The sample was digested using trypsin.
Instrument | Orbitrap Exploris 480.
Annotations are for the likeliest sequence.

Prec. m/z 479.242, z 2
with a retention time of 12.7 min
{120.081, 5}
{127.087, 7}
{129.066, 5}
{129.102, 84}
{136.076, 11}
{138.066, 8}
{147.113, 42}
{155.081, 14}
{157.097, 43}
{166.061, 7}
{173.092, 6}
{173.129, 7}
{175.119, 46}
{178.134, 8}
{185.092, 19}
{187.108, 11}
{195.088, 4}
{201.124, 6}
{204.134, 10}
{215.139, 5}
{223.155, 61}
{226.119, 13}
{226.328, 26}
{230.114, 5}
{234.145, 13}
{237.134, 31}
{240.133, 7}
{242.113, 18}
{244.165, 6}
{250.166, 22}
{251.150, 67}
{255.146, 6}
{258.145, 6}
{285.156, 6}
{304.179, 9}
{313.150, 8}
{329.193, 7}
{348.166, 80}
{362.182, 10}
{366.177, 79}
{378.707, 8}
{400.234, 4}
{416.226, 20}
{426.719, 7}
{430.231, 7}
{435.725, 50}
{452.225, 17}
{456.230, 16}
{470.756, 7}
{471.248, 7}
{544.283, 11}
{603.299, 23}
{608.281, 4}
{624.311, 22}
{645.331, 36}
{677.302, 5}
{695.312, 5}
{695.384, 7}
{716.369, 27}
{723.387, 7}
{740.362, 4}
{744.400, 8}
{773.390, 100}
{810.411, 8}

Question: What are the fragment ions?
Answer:
175.119,y1 +R
329.193,y3 +GP
416.226,y4 +S
544.283,y5 +Q
645.331,y6 +T
716.369,y7 +A
773.390,y8 +G
435.725,y9++ +P
185.092,b2 +SP
242.113,b3 +G
313.150,b4 +A
255.146,y2-NH3
426.719,y9-H2O++
157.097,a2
285.156,a4
226.119,internal PGA
230.114,internal GAT

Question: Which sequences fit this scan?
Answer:
* SPGATQSGPR (near certain)
Probably co-isolated: HLENNSHFGSHR [z=3] - b2 251.150, y4 456.230, y5 603.299, b5 608.281, b6 695.312, y6 740.362